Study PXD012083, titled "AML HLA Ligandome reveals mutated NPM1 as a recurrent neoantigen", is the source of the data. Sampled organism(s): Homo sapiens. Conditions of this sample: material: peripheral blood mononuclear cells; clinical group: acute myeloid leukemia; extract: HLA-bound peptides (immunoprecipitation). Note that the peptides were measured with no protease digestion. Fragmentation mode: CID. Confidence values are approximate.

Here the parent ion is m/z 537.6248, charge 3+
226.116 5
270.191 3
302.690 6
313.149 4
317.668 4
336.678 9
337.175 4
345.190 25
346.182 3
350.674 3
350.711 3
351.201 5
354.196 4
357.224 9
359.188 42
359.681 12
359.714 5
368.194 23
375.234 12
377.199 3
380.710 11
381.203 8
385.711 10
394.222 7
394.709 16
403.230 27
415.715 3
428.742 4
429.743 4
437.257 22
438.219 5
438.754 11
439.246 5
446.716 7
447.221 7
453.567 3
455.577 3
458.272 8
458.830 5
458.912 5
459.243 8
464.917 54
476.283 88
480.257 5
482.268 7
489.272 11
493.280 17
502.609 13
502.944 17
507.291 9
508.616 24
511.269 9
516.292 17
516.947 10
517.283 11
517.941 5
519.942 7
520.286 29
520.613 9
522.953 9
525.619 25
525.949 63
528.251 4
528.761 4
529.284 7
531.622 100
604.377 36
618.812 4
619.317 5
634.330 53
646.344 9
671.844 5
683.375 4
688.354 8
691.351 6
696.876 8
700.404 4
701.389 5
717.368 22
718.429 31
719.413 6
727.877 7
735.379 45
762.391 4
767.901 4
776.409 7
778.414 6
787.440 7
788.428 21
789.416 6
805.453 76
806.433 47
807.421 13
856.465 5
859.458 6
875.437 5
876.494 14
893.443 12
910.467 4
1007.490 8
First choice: RLSYNTASNKTRLS, probability 99%
Formula: C67H115N23O23
Monoisotopic mass: 1609.8536 Da
Error: -0.6 ppm
Matched intensity: 58%
Bonds covered: 12 of 13
Protein match: Large ribosomal subunit protein eL34 (RPL34, P49207)
Protein positions: 10-23
Species: Homo sapiens
Neutral mass: 1609.853 Da
Identified fragments:
y3 +RLS	375.234
y4 +T	476.283
y5 +K	604.377
y5^2	302.690
y6 +N	718.429
y6^2	359.714
y7 +S	805.453
y7^2	403.230
y8 +A	876.494
y8^2	438.754
y9^2 +T	489.272
y13^2	727.877
b2 +RL	270.191
b3 +S	357.224
b4 +Y	520.286
b5 +N	634.330
b5^2	317.668
b6 +T	735.379
b6^2	368.194
b8 +AS	893.443
b8^2	447.221
b9 +N	1007.490
b11^2 +KT	618.812
b12^2 +R	696.876
y4-H2O	458.272
y6-H2O	700.404
y6-NH3	701.389
y6-H2O^2	350.711
y6-NH3^2	351.201
y7-H2O	787.440
y7-NH3	788.428
y7-H2O^2	394.222
y8-NH3	859.458
y8-H2O^2	429.743
y11-NH3^2	619.317
b6-H2O	717.368
b6-H2O^2	359.188
b6-NH3^2	359.681
b7-H2O^2	394.709
b8-H2O	875.437
b8-H2O^2	438.219
b12-NH3^2	688.354
parent-H2O^3	531.622